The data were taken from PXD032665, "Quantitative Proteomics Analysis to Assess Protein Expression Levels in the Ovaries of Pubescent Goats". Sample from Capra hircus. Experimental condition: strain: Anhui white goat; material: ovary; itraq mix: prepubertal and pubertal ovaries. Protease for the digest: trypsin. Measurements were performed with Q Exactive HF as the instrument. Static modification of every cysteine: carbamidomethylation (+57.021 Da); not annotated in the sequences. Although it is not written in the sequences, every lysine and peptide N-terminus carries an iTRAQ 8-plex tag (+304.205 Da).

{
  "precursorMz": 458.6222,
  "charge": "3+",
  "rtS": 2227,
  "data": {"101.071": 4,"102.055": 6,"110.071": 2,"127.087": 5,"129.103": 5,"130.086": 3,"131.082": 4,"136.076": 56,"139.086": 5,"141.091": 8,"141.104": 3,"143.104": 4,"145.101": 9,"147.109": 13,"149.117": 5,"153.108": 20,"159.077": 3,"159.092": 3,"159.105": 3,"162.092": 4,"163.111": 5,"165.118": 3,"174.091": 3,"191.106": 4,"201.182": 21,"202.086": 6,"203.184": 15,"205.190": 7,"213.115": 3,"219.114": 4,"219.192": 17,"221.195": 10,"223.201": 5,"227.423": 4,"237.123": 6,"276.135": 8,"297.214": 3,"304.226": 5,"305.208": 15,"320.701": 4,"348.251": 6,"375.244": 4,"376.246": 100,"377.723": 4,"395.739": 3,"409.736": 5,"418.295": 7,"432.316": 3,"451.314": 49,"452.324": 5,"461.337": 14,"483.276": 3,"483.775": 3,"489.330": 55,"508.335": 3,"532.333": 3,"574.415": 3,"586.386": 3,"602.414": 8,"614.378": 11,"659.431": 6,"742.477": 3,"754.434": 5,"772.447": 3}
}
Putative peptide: ALLGTYK
Confidence: 99%
Competing matches: none in contention
Theoretical neutral mass: 1372.8540 Da | Mass error: -6.7 ppm | Share of listed intensity explained: 56% | Backbone bonds with an ion: 6 of 6 | Protein match: Lipopolysaccharide induced TNF factor (LITAF, A0A8C2RL75) | Position in protein: 179-185 | Observed mass: 1372.845 Da | Residues the ladder does not order: none
Fragment matches: 376.246 = b1, 136.076 = immonium Y, 489.330 = b2, 451.314 = y1, 305.208 = cleaved tag, 461.337 = a2, 614.378 = y2, 602.414 = b3, 348.251 = a1, 659.431 = b4, 754.434 = y4-H2O, 377.723 = y4-H2O++, 131.082 = internal-GT-CO, 159.077 = internal-GT, 574.415 = a3, 772.447 = y4, 742.477 = b5-H2O